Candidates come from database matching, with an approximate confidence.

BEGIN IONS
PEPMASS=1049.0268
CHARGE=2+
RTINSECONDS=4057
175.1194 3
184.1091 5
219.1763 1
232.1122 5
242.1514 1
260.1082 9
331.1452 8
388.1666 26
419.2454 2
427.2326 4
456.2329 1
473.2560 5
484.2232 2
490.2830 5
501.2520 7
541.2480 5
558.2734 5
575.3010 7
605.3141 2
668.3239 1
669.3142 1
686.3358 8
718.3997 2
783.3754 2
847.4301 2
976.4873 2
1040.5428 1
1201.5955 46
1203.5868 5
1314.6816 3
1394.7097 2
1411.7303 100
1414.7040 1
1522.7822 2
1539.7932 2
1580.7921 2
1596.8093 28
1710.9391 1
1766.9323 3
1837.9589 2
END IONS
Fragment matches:
175.1194 y1
232.1122 a2
242.1514 internal AGL
260.1082 b2
331.1452 b3
388.1666 b4
419.2454 y3
473.2560 y4-17
490.2830 y4
501.2520 b5
558.2734 b6
605.3141 y5
668.3239 b7-18
669.3142 b7-17
686.3358 b7
718.3997 y6
847.4301 y7
976.4873 y8
1201.5955 y10
1314.6816 y11
1394.7097 y12-17
1411.7303 y12
1522.7822 y13-17
1539.7932 y13
1596.8093 y14
1766.9323 y16
1837.9589 y17
Candidates:
* [Carbamidomethyl]-AMAGLGQPLPQEELDAMIR	0.60
* AM[Carbamidomethyl]AGLGQPLPQEELDAMIR	0.05
Neutral mass: 2096.039 Da

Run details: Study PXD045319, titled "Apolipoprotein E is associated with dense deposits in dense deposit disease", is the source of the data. Sample species: Homo sapiens. Experimental condition: material: laser-microdissected glomeruli (FFPE kidney biopsy); clinical group: C3 glomerulonephritis. The digesting enzyme was trypsin.